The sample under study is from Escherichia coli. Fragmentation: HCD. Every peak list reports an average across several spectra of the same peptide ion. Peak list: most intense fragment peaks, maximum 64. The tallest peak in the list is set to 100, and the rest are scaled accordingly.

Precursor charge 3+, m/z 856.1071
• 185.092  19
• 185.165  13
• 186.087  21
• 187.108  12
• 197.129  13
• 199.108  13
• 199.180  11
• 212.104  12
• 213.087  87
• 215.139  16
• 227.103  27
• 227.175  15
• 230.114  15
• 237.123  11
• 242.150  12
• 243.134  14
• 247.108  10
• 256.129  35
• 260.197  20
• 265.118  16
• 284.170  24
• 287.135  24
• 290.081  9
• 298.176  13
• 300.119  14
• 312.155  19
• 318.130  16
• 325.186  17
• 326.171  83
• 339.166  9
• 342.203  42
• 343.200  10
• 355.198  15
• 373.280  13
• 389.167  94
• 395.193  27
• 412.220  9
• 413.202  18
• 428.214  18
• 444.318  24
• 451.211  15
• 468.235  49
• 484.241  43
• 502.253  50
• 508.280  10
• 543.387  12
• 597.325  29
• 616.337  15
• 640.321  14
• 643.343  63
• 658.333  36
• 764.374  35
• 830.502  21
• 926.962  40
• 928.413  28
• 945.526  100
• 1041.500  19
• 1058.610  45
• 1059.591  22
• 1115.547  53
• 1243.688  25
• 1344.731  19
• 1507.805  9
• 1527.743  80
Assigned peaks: y2 = 260.197, y3 = 373.280, y4 = 444.318, y5 = 543.387, y8 = 830.502, y9 = 945.526, y10 = 1058.610, y12 = 1243.688, y13 = 1344.731, y14 = 1507.805, b2 = 230.114, b3 = 343.200, b2-H2O = 212.104, b2-NH3 = 213.087, b3-H2O = 325.186, b3-NH3 = 326.171, b4-H2O = 412.220, b4-NH3 = 413.202, b9-H2O = 928.413, b10-H2O = 1041.500, TGQ internal = 287.135
Leading candidate: QTISLGGC[Carbamidomethyl]EIYTGQLN[Deamidated]GTEVALLK (confidence 99%)
PTMs: carbamidomethylation on C8 and deamidation on N16 | Elemental formula: C111H184N28O39S | Monoisotopic mass: 2565.2996 Da | Source protein: 5'-methylthioadenosine/S-adenosylhomocysteine nucleosidase (mtnN, P0AF12) | Residues: 24-47